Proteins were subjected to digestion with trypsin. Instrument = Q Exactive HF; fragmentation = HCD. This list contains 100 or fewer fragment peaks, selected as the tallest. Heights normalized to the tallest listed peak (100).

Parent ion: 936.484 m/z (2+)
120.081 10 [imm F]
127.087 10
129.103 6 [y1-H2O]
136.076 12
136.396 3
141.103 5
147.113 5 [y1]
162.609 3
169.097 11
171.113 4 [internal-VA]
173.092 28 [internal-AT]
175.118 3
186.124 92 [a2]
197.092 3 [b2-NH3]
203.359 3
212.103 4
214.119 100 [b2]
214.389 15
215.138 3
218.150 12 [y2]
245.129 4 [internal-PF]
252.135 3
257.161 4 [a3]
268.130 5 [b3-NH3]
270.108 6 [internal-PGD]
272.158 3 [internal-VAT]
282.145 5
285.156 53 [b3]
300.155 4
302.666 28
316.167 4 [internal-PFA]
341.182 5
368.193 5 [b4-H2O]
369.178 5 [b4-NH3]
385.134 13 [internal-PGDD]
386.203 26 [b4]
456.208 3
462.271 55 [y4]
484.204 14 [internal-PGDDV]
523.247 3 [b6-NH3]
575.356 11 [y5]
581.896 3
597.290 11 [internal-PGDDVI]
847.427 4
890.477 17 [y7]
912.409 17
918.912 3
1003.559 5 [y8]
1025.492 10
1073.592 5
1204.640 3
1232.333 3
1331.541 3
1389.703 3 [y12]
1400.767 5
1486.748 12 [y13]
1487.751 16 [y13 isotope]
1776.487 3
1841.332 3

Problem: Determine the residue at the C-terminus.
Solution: Lysine (K).

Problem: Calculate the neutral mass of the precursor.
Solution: Neutral mass = 2 × (m/z − 1.00728) = 1870.953 Da.

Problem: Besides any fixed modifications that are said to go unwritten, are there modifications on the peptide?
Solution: Negative.

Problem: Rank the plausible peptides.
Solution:
#1 NVATPGDDVIWEIPFAK	0.99

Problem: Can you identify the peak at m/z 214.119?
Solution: The ion b2 gives the peak at m/z 214.119; it corresponds to the first 2 residues (NV), charge 1+.

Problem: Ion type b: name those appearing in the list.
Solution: b2, b3 and b4.

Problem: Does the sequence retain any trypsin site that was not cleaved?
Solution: Missed cleavages: none.

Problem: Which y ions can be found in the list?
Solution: y1, y2, y4, y5, y7, y8, y12 and y13.